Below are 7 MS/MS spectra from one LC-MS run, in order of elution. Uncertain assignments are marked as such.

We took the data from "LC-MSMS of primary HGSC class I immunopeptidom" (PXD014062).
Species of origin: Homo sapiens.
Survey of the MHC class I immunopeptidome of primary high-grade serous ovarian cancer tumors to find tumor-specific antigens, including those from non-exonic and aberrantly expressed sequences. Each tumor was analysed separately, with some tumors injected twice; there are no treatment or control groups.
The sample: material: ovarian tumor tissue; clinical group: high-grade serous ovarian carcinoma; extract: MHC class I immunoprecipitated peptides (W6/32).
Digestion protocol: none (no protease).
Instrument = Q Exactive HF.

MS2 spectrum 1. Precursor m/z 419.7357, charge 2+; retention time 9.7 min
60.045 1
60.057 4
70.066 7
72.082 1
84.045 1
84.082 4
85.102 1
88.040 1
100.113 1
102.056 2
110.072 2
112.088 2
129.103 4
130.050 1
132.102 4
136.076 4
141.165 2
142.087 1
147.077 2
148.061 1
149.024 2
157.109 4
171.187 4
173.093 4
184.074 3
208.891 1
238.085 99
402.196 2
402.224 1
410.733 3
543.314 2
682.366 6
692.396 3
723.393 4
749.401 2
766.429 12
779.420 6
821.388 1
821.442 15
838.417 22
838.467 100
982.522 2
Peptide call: RERLHGA
Estimated confidence: 0.25
Close rivals: RPGPRAGGA (prob. 0.25); RPAGPGRGA (prob. 0.10); something else (prob. 0.40)
Peak identities (first sequence): imm(E-H2O) = 84.045; imm(E) = 102.056; imm(H) = 110.072; imm(R-NH3) = 112.088; y(2) = 147.077; precursor-H2O++ = 410.733; y(6) = 682.366; b(5) = 692.396; precursor = 838.467

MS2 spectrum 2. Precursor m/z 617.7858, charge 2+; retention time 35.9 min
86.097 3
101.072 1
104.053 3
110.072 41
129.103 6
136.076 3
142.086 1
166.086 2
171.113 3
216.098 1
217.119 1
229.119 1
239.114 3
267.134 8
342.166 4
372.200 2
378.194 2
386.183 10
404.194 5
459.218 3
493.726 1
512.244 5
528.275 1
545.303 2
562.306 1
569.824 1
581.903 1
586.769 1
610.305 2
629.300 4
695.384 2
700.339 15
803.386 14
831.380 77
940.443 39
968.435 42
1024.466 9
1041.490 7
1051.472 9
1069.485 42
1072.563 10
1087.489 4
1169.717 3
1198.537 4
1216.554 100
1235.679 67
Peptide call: SQRQEAMHTF
Estimated confidence: 0.99
Peak identities: imm(Q) = 101.072; imm(M) = 104.053; imm(H) = 110.072; y(1) = 166.086; b(2) = 216.098; internal HT = 239.114; y(2) = 267.134; b(3) = 372.200; y(3)-H2O = 386.183; y(3) = 404.194; b(5) = 629.300; b(6) = 700.339; a(7) = 803.386; b(7) = 831.380; a(8) = 940.443; b(8) = 968.435; a(9) = 1041.490; b(9)-H2O = 1051.472; b(9) = 1069.485

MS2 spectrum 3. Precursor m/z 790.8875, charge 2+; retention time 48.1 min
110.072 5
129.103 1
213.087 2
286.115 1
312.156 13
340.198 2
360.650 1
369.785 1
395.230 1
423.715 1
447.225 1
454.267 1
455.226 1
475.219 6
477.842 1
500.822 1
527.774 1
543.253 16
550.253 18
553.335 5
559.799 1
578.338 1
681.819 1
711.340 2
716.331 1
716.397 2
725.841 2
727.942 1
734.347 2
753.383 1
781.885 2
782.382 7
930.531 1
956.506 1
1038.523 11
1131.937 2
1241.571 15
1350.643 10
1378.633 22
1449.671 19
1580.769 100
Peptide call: SPRSDPLGSTQDHAL
Estimated confidence: 0.90
Peak identities: imm(H) = 110.072; y(3) = 340.198; y(4) = 455.226; b(5) = 543.253; b(14)-H2O++ = 716.331; b(7) = 753.383; precursor-H2O++ = 781.885; precursor-NH3++ = 782.382; y(10) = 1038.523; b(12) = 1241.571; a(13) = 1350.643; b(13) = 1378.633; b(14) = 1449.671; precursor = 1580.769

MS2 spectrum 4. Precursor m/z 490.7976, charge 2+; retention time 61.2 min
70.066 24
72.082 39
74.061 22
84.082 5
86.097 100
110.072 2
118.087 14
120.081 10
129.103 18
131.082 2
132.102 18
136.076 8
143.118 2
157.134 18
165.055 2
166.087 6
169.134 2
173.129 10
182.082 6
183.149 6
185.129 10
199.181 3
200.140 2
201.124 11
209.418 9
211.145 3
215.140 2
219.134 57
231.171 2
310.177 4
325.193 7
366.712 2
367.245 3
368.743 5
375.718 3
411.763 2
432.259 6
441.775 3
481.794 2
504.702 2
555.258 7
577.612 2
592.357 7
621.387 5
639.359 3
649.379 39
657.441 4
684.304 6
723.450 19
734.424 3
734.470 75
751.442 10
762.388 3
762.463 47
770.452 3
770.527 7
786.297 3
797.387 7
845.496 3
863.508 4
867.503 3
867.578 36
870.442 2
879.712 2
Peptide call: LPRPQGITV
Estimated confidence: 0.99
Peak identities: imm(P) = 70.066; imm(V) = 72.082; imm(T) = 74.061; imm(L/I) = 86.097; y(1) = 118.087; a(2) = 183.149; y(2)-H2O = 201.124; b(2) = 211.145; internal IT = 215.140; y(2) = 219.134; b(6)++ = 325.193; b(3) = 367.245; b(8)++ = 432.259; precursor-H2O++ = 481.794; b(5) = 592.357; a(6) = 621.387; b(6) = 649.379; a(7) = 734.470; b(7) = 762.463; y(7) = 770.452; b(8)-H2O = 845.496; b(8) = 863.508; y(8) = 867.503

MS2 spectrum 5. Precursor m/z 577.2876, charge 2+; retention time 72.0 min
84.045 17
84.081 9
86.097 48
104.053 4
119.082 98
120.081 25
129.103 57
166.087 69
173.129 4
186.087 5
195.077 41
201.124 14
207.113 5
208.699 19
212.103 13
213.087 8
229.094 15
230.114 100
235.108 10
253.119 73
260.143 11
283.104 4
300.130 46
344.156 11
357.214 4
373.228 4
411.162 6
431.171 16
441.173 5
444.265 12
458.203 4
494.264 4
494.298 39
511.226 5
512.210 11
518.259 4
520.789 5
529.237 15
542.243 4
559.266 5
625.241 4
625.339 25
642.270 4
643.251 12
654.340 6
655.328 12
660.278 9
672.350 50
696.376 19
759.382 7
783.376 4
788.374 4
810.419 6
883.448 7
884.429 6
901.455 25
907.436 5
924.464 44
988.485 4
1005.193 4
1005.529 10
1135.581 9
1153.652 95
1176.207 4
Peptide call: TQNNAMKISF
Estimated confidence: 0.99
Peak identities: imm(Q-NH3) = 84.045; imm(K-NH3) = 84.081; imm(L/I) = 86.097; imm(M) = 104.053; imm(F) = 120.081; y(1) = 166.087; internal IS-CO = 173.129; internal NA = 186.087; internal IS = 201.124; b(2)-H2O = 212.103; b(2)-NH3 = 213.087; internal NN = 229.094; b(2) = 230.114; y(2)-H2O = 235.108; y(2) = 253.119; internal MK = 260.143; internal NNA = 300.130; b(3) = 344.156; internal MKI = 373.228; internal NNAM = 431.171; b(4)-NH3 = 441.173; internal AMKI = 444.265; b(4) = 458.203; y(4) = 494.298; b(5)-H2O = 511.226; b(5)-NH3 = 512.210; b(5) = 529.237; y(5) = 625.339; b(6)-H2O = 642.270; b(6)-NH3 = 643.251; b(6) = 660.278; y(6) = 696.376; b(7) = 788.374; y(7) = 810.419; b(8)-H2O = 883.448; b(8)-NH3 = 884.429; b(8) = 901.455; y(8)-NH3 = 907.436; y(8) = 924.464; b(9) = 988.485

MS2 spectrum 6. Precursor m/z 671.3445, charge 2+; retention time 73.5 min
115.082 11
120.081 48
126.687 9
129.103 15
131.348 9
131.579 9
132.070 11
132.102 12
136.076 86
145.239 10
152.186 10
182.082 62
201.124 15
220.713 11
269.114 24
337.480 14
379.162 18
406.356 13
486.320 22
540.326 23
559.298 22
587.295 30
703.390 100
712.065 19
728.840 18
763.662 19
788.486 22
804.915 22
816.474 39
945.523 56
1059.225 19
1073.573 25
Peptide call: RQALAYLEQSY
Estimated confidence: 0.99
Peak identities: imm(Y) = 136.076; y(1) = 182.082; y(2) = 269.114; y(3)-H2O = 379.162; b(5) = 540.326; b(6) = 703.390; b(7) = 816.474; b(8) = 945.523; b(9) = 1073.573

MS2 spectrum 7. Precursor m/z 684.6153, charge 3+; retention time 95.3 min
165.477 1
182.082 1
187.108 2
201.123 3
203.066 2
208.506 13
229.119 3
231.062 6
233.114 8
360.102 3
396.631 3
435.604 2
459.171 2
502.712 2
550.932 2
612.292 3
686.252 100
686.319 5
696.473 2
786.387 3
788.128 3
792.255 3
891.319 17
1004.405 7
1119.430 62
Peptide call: HDGHDDDVIDIEDDLDDV
Estimated confidence: 0.90
Peak identities: internal ID-CO = 201.123; internal DD-CO = 203.066; internal ID = 229.119; internal DD = 231.062; y(2) = 233.114; internal EDD = 360.102; b(7)++ = 396.631; internal DDLD = 459.171; b(9)++ = 502.712; b(7) = 792.255; b(8) = 891.319; b(9) = 1004.405; b(10) = 1119.430